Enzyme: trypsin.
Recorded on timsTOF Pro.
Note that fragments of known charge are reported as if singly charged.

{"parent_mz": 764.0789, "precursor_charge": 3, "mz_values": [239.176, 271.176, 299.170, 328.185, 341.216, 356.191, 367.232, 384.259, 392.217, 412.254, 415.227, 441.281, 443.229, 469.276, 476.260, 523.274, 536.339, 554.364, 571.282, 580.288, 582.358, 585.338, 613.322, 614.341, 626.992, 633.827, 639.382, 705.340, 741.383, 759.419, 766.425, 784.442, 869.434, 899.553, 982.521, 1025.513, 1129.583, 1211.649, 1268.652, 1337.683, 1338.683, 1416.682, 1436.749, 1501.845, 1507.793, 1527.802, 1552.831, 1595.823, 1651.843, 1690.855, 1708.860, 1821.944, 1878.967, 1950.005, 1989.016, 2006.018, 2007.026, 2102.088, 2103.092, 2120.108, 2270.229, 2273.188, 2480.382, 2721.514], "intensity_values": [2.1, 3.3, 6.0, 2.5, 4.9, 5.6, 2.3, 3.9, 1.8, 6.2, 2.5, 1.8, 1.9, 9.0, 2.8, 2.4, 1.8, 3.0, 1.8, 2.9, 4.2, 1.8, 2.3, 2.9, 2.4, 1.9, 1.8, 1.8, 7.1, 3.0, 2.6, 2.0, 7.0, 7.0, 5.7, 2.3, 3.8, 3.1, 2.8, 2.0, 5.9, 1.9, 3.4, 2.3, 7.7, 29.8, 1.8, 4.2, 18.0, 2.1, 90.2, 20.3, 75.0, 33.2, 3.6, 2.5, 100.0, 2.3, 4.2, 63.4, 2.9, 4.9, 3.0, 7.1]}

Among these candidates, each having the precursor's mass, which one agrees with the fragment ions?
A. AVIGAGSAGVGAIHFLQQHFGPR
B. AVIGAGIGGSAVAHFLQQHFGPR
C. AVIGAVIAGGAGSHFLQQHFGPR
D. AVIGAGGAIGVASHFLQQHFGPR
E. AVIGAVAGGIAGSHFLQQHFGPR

(B)
b and y ions with a match: 16 for A, 22 for B, 13 for C, 15 for D and 17 for E.

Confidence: very strong
Marked peaks: 2007.026: y20, 1708.860: y16, 1878.967: y18, 2120.108: y21, 1950.005: y19, 1821.944: y17, 1651.843: y15, 469.276: b6, 1507.793: y13, 741.383: y6, 869.434: y7, 412.254: b5, 299.170: IGAG internal, 982.521: y8, 341.216: b4, 2103.092: y21-NH3, 582.358: b7, 384.259: a5, 1129.583: y9, 1989.016: y20-H2O, 1436.749: y12, 554.364: a7, 476.260: y4, 766.425: b17-H2O++, 2102.088: y21-H2O, 613.322: y5, 1690.855: y16-H2O, 1337.683: y11, 633.827: y10++, 441.281: a6, 639.382: b8